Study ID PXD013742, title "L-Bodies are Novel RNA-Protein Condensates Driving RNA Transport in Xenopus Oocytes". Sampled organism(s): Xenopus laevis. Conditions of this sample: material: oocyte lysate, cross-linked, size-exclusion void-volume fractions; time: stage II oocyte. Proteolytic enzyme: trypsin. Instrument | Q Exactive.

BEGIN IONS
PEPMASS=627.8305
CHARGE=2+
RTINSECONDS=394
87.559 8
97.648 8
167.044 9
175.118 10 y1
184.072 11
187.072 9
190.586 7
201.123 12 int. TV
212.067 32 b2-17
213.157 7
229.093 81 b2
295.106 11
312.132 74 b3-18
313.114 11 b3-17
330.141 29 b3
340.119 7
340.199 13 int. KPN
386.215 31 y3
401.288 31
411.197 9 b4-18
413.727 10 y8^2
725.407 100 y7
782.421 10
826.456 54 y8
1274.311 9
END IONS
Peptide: NNTVTPGGKPNR
Confidence: almost certain
Formula: C51H87N19O18
Calculated mass: 1253.6476 Da
Mass error: -1.0 ppm
Share of listed intensity explained: 78%
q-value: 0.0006
Precursor neutral mass: 1253.646 Da